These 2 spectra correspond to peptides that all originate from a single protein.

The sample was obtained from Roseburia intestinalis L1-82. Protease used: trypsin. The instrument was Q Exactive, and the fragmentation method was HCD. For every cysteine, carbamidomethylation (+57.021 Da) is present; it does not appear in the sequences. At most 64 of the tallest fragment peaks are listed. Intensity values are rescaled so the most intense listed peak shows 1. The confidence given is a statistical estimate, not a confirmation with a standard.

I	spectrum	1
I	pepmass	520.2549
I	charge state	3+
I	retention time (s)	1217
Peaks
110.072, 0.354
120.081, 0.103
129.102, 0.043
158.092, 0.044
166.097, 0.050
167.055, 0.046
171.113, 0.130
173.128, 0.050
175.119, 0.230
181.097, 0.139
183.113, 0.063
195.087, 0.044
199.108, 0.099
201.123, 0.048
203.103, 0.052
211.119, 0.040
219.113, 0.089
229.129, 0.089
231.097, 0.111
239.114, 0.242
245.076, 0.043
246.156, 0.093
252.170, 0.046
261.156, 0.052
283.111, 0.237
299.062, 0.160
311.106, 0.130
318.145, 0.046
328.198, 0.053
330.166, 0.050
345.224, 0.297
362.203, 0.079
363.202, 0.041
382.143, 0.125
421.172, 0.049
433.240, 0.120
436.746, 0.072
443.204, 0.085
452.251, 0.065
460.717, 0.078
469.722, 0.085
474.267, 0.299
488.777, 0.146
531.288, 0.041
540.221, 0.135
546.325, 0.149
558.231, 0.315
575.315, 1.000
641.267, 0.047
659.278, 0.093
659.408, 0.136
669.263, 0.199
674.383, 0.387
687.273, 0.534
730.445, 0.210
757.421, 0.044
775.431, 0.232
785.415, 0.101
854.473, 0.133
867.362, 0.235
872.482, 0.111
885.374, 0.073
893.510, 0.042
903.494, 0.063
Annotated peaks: 175.119 y_1, 246.156 y_2, 345.224 y_3, 474.267 y_4, 575.315 y_5, 674.383 y_6, 775.431 y_7, 872.482 y_8, 436.746 y_8++, 239.114 b_2, 443.204 b_4, 558.231 b_5, 687.273 b_6, 885.374 b_8, 158.092 y_1-NH3, 229.129 y_2-NH3, 328.198 y_3-NH3, 757.421 y_7-H2O, 854.473 y_8-H2O, 540.221 b_5-H2O, 669.263 b_6-H2O, 867.362 b_8-H2O, 211.119 a_2, 659.278 a_6, 171.113 int VA, 173.128 int TV-CO, 181.097 int PT-H2O, 183.113 int TV-H2O, 199.108 int PT, 201.123 int TV, 203.103 int TE-CO, 231.097 int TE, 245.076 int DE, 330.166 int VTE, 421.172 int TGFD, 110.072 imm(H), 120.081 imm(F)
ID: HTGFDEPTVTEVAR (confidence 99%)
Looks chimeric with: M[Oxidation]YAIIATGGK (2+), giving 261.156 y_3, 311.106 b_2, 362.203 y_4, 382.143 b_3, 433.240 y_5, 546.325 y_6, 659.408 y_7, 730.445 y_8, 893.510 y_9

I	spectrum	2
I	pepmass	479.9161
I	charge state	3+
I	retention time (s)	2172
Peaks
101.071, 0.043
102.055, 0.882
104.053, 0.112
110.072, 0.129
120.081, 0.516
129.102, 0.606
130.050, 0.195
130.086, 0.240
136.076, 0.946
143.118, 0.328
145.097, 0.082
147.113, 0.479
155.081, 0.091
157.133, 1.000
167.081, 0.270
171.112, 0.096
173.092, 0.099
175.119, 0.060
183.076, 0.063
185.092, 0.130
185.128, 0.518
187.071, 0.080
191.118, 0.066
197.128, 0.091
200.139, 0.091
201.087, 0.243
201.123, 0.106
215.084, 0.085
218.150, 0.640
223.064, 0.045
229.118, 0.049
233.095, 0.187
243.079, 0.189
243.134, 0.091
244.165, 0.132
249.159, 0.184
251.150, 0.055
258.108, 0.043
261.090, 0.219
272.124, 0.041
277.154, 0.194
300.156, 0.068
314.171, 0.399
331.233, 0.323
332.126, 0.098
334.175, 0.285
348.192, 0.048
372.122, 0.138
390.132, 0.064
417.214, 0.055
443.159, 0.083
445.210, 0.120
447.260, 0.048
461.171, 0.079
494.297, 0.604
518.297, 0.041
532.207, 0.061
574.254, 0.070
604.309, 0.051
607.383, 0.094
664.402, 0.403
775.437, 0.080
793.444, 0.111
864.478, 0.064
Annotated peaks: 147.113 y_1, 218.150 y_2, 331.233 y_3, 494.297 y_4, 607.383 y_5, 664.402 y_6, 793.444 y_7, 864.478 y_8, 185.128 b_2, 314.171 b_3, 445.210 b_4, 574.254 b_5, 129.102 y_1-H2O, 130.086 y_1-NH3, 200.139 y_2-H2O, 201.123 y_2-NH3, 775.437 y_7-H2O, 157.133 a_2, 417.214 a_4, 143.118 int GI-CO, 171.112 int GI, 173.092 int EA-CO, 183.076 int EA-H2O, 187.071 int EG, 201.087 int EA, 233.095 int EM-CO, 243.079 int EM-H2O, 243.134 int IE, 249.159 int IY-CO, 258.108 int AEG, 261.090 int EM, 277.154 int IY, 300.156 int EGI, 332.126 int MEA, 334.175 int GIY, 348.192 int YLA, 372.122 int EME-H2O, 390.132 int EME, 447.260 int GIYL, 461.171 int EMEA, 102.055 imm(E), 104.053 imm(M), 136.076 imm(Y)
ID: AIEMEAEGIYLAK (confidence 99%)

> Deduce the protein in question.
Uridylate kinase (pyrH, C7GFX5).

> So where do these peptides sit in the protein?
HTGFDEPTVTEVAR (18-31), AIEMEAEGIYLAK (143-155).

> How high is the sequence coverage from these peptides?
27 of its 231 residues (12%).